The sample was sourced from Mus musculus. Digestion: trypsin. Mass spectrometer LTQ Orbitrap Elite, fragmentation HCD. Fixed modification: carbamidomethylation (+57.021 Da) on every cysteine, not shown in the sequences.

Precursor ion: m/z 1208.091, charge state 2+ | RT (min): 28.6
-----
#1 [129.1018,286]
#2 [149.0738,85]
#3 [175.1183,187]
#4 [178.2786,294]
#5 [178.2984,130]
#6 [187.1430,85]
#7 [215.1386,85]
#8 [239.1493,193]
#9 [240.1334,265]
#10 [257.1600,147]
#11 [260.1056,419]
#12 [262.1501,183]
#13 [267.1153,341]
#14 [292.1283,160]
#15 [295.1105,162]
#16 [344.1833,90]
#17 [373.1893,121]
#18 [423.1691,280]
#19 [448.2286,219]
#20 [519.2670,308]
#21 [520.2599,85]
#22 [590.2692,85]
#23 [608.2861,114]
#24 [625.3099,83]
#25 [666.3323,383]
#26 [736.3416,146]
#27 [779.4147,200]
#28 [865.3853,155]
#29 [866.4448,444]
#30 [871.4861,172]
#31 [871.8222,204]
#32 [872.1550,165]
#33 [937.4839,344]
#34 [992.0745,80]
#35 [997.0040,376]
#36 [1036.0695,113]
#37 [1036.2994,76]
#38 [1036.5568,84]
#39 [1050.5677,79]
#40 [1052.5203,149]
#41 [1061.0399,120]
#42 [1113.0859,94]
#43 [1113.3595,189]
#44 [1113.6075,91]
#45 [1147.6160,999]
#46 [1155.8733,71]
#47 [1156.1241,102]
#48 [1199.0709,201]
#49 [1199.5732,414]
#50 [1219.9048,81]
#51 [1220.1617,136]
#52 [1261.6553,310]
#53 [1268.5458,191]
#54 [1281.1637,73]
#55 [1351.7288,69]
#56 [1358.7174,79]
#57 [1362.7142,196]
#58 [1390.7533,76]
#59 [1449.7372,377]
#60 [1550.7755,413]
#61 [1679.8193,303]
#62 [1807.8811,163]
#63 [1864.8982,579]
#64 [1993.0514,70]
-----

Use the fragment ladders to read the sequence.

From precursor m/z 1208.091 and charge 2+, the neutral mass comes to 2414.167 Da.

The y series goes from the C-terminus, and its starting value is water plus a proton (19.018):
y1 175.1183: +156.1005 = R
y2 262.1501: +87.0318 = S
y3 448.2286: +186.0785 = W
y4 519.2670: +71.0384 = A
y5 666.3323: +147.0653 = F
y6 779.4147: +113.0824 = L/I
y7 866.4448: +87.0301 = S
y8 937.4839: +71.0391 = A
y9 1050.5677: +113.0838 = L/I
y10 1147.6160: +97.0483 = P
y11 1261.6553: +114.0393 = N
y12 1362.7142: +101.0589 = T
y13 1449.7372: +87.0230 = S
y14 1550.7755: +101.0383 = T
y15 1679.8193: +129.0438 = E
y16 1807.8811: +128.0618 = Q
y17 1864.8982: +57.0171 = G
MH+ minus the last y ion: 550.28 = residues not identified by this step

b ions, from the N-terminus, starting at a proton (1.007):
b2 295.1105: +294.1032 = a gap consistent with F + M(+15.99), or M + Y
b3 423.1691: +128.0586 = Q
b5 608.2861: +185.1170 = a gap consistent with G + K
b6 736.3416: +128.0555 = Q
b7 865.3853: +129.0437 = E
b? 1268.5458: +403.1605 = residues not identified by this step

The complement of y 1864.8982 lies 128.11 from b 423.1691: K

Reading, N- to C-terminus: <294.1032>QKGQETSTNPLASLFAWSR (unresolved stretches are given as masses). L = Leu or Ile.

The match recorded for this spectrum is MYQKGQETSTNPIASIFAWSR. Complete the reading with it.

MY weighs 294.104, for the gap of 294.1032.
Total: 2414.169 Da calculated, 2414.167 Da from the precursor.

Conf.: secure
Peaks accounted for: 175.1183 -> y1; 257.1600 -> internal QK; 262.1501 -> y2; 267.1153 -> a2; 292.1283 -> internal YQ; 295.1105 -> b2; 423.1691 -> b3; 448.2286 -> y3; 519.2670 -> y4; 590.2692 -> b5-H2O; 608.2861 -> b5; 666.3323 -> y5; 736.3416 -> b6; 779.4147 -> y6; 865.3853 -> b7; 866.4448 -> y7; 937.4839 -> y8; 997.0040 -> y18++; 1050.5677 -> y9; 1052.5203 -> y19-NH3++; 1061.0399 -> y19++; 1147.6160 -> y10; 1199.0709 -> p-H2O++; 1199.5732 -> p-NH3++; 1261.6553 -> y11; 1268.5458 -> b11; 1362.7142 -> y12; 1449.7372 -> y13; 1550.7755 -> y14; 1679.8193 -> y15; 1807.8811 -> y16; 1864.8982 -> y17